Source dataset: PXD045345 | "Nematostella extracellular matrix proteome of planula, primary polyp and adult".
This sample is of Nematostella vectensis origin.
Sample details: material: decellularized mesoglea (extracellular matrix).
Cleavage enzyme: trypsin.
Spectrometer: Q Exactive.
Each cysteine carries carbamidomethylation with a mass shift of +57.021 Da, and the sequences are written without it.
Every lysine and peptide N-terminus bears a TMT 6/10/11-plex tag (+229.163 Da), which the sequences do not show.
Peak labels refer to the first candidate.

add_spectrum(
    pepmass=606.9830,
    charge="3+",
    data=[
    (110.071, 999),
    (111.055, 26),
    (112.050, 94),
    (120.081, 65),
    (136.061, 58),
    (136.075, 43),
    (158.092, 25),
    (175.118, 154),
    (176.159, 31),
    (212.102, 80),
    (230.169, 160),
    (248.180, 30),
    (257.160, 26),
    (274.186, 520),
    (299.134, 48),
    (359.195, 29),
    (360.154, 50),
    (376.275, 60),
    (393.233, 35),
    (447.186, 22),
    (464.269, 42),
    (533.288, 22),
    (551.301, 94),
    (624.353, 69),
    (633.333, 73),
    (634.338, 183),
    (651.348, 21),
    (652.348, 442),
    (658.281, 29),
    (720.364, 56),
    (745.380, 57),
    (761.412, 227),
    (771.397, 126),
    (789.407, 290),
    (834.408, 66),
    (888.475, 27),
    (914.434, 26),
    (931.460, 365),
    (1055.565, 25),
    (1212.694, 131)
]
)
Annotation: 175.118 y1 +R | 274.186 y2 +V | 633.333 y5 +PFN[+0.9840] | 720.364 y6 +S | 834.408 y7 +N | 931.460 y8 +P | 393.233 b1 +Y | 464.269 b2 +A | 551.301 b3 +S | 652.348 b4 +T | 789.407 b5 +H | 888.475 b6 +V | 158.092 y1-NH3 | 257.160 y2-NH3 | 914.434 y8-NH3 | 533.288 b3-H2O | 634.338 b4-H2O | 771.397 b5-H2O | 624.353 a4 | 761.412 a5 | 212.102 int(PN) | 299.134 int(PNS) | 360.154 int(PFN[+0.9840]) | 447.186 int(SPFN[+0.9840]) | 658.281 int(PNSPFN[+0.9840]) | 110.071 imm(H) | 120.081 imm(F) | 136.075 imm(Y) | 230.169 cleaved tag
Potential peptides: {"YASTHVPNSPFN[+0.9840]VR": "99%"}
Molecular formula: C79[13C]4H124N21[15N]O24
Monoisotopic mass: 1817.9263 Da
Intensity explained: 89%
Bond coverage: 11 of 13
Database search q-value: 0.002
From protein: Calponin-homology (CH) domain-containing protein (NEMVEDRAFT_v1g239614, A7RNL3)
Organism: Nematostella vectensis
Observed mass: 1817.927 Da